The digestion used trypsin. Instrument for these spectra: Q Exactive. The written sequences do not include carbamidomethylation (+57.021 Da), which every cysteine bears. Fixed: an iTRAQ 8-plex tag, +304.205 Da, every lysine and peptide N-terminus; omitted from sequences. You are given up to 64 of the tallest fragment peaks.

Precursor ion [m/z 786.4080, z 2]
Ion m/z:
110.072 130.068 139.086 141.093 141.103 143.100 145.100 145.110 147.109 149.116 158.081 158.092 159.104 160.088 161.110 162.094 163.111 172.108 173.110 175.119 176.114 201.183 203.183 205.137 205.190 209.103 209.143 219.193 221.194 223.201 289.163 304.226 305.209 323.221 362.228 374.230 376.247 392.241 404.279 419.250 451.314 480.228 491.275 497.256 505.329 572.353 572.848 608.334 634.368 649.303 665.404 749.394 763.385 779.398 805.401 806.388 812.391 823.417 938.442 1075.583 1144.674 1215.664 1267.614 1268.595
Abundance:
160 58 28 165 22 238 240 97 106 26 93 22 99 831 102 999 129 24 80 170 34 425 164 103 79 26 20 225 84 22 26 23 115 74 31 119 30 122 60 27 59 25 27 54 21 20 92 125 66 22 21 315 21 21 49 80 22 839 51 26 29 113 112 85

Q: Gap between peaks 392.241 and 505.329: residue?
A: The gap is 113.088, which matches leucine or isoleucine (L/I), residue mass 113.084.

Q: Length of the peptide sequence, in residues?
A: The peptide is 11 residues long.

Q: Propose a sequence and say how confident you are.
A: SLEDPQTHANR
Confidence in the match: 99%

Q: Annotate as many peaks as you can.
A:
immonium H: 110.072
y1-NH3: 158.092
y1: 175.119
y2: 289.163
b1: 392.241
y4-NH3: 480.228
y4: 497.256
b2: 505.329
b3: 634.368
internal PQTHAN: 649.303
b4: 749.394
y7-H2O: 805.401
y7-NH3: 806.388
y7: 823.417
y8: 938.442

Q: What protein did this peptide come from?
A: Heat shock protein HSP 90-alpha (HSP90AA1, P07900), residues 677 to 687.

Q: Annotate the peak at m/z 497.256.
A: The identity of the m/z 497.256 peak is y4: the last 4 residues (HANR), charge 1+.